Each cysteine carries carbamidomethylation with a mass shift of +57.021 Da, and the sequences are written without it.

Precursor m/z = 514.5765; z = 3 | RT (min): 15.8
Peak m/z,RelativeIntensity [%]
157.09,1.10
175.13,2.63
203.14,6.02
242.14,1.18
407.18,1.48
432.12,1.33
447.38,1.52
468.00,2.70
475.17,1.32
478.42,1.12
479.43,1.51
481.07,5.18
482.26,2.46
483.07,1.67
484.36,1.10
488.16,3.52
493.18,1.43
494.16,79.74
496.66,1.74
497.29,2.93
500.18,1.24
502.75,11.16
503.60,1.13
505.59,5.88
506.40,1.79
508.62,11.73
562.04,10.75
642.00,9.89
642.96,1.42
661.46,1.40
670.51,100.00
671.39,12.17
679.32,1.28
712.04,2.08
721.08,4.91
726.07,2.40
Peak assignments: 468.00 = y8++, 562.04 = y10++, 642.00 = y11++, 670.51 = y12++, 721.08 = y13++, 203.14 = b2, 712.04 = y13-H2O++, 508.62 = precursor-H2O+++
Candidates:
* TTGCSTASGRTWTR [high]
Modified residues: only the fixed ones; Elemental formula: C61H100N22O23S; Calculated monoisotopic mass: 1540.7052 Da; Matched intensity: 49%; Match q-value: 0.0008; Neutral mass: 1540.708 Da

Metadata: Sample details: run type: standard; material: synthetic tryptic peptide pool. The instrument in this experiment was Orbitrap Fusion ETD; ions were fragmented by CID. Fragment masses are of low resolution, good to about 0.5 m/z. Material: synthetic peptides.